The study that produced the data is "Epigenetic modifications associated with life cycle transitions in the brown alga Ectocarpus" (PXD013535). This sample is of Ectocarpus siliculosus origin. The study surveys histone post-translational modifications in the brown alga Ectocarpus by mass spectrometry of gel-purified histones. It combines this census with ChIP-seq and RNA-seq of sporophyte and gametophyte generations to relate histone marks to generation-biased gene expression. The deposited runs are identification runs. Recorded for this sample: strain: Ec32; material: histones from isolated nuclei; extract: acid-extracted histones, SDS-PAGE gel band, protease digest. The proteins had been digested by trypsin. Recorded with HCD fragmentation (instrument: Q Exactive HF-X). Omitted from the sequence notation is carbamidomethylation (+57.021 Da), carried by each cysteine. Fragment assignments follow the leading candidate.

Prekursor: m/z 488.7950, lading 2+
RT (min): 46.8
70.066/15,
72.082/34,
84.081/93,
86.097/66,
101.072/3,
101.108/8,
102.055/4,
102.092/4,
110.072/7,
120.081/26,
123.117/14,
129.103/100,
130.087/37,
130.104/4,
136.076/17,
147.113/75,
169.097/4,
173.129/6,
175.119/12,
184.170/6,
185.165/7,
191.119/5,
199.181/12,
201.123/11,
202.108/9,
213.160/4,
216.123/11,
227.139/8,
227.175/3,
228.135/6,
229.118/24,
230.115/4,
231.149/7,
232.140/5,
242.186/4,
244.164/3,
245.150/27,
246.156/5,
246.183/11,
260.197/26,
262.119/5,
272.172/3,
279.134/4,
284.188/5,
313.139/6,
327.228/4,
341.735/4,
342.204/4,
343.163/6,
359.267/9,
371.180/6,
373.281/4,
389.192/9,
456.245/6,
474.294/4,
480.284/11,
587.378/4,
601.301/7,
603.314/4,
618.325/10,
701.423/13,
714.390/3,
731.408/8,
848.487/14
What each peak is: 147.113 (y1) | 246.183 (y2) | 359.267 (y3) | 474.294 (y4) | 587.378 (y5) | 701.423 (y6) | 848.487 (y7) | 618.325 (b5) | 731.408 (b6) | 129.103 (y1-H2O) | 130.087 (y1-NH3) | 342.204 (y6-H2O^2) | 601.301 (b5-NH3) | 714.390 (b6-NH3) | 101.108 (a1) | 480.284 (parent-NH3^2) | 343.163 (internal NLD) | 456.245 (internal NLDL) | 72.082 (imm V) | 84.081 (imm K-NH3) | 86.097 (imm L/I) | 120.081 (imm F) | 130.104 (y1-H2O iso1)
Top hit: KFNLDLVK (99%)
Calculated mass: 975.5753 Da
Explained intensity: 63%
Backbone bonds with an ion: 7 of 7
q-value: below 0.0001
From protein: 50S ribosomal protein L28 (PRPL, D7G312)
Position in protein: 119-126
Residues the ladder does not order: none